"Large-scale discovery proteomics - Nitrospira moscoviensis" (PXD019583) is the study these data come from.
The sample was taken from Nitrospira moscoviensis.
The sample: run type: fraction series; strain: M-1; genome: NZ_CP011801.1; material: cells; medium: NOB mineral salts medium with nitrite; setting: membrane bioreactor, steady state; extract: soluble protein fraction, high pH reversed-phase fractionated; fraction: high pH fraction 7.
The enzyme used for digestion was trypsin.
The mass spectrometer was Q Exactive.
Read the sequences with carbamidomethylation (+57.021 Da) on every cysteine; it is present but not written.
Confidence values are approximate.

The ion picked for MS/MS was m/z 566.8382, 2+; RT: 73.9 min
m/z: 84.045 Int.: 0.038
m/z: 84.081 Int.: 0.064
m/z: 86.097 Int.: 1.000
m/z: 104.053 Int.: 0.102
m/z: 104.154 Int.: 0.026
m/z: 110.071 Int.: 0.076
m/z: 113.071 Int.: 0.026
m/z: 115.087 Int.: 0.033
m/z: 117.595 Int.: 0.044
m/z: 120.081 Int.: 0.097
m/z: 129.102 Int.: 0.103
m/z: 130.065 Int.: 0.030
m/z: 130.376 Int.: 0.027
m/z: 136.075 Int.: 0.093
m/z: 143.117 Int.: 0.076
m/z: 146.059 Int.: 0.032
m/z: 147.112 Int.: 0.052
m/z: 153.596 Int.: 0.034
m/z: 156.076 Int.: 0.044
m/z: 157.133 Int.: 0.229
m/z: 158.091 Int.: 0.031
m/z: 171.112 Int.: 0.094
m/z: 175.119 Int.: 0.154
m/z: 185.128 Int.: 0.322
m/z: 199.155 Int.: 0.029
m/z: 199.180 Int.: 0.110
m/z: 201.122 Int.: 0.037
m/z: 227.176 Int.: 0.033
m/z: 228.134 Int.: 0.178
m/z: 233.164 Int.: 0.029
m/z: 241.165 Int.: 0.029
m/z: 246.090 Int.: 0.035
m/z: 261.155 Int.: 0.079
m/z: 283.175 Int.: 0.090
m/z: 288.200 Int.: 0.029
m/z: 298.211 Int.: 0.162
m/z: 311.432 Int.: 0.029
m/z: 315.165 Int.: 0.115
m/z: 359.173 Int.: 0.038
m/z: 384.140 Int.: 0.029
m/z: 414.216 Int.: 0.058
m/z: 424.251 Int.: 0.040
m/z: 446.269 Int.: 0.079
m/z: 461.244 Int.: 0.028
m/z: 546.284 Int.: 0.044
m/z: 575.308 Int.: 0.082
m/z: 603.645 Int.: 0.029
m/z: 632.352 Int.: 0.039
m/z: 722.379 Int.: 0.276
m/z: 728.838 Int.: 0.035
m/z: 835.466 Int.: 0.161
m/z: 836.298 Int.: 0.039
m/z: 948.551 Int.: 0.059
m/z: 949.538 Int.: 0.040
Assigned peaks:
175.119  y1
446.269  y4
575.308  y5
722.379  y6
835.466  y7
948.551  y8
185.128  b2
298.211  b3
158.091  y1-NH3
157.133  a2
143.117  int VA-CO
171.112  int VA
199.180  int LL-CO
201.122  int TV
227.176  int LL
84.045  immonium E-H2O
86.097  immonium L/I
120.081  immonium F
Top candidate: ALLLFETVAR
Certainty: 0.99
Molecular formula: C53H89N13O14 | Theoretical neutral mass: 1131.6652 Da | Share of listed intensity explained: 62% | Bonds covered: 6 of 9 | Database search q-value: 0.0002 | Protein match: Uncharacterized protein (NITMOv2_3392, A0A0K2GG03) | Neutral mass: 1131.662 Da | Residues whose order the peaks leave open: A1-L2, T7-A9